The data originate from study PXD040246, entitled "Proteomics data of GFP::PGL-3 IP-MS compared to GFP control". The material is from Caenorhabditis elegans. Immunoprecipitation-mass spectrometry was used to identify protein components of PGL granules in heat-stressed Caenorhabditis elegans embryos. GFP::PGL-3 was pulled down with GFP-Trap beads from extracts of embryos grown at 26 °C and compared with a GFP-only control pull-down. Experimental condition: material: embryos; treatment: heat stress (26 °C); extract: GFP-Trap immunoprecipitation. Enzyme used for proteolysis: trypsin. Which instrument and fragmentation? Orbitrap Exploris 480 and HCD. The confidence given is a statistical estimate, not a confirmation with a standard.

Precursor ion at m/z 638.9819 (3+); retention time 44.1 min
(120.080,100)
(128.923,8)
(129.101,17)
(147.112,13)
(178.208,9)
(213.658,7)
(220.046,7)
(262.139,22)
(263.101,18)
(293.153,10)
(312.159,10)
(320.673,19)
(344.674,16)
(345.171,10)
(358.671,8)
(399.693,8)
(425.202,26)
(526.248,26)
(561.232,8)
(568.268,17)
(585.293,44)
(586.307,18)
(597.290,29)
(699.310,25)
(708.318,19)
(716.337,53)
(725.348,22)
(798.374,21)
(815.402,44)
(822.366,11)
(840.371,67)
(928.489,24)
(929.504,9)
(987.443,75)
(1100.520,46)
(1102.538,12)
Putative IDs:
#1 DKLNNMVLFDQATYDK (99%)
Formula: C84H131N21O28S | Explained intensity: 85% | Cleavages seen: 11 of 15 | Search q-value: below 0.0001 | Order not fixed by the main ion series: D1-N5
Labelled peaks: 120.080 F immonium, 987.443 y8, 840.371 y7, 716.337 b6, 1100.520 y9, 815.402 b7, 585.293 b5, 597.290 y5, 425.202 y3, 526.248 y4, 699.310 b6-NH3, 928.489 b8, 725.348 y6, 262.139 y2, 798.374 b7-NH3, 708.318 y6-NH3, 263.101 internal-FD, 568.268 b5-NH3, 129.101 y1-H2O, 147.112 y1, 822.366 y7-H2O, 293.153 b5++, 399.693 b7-NH3++, 358.671 b6++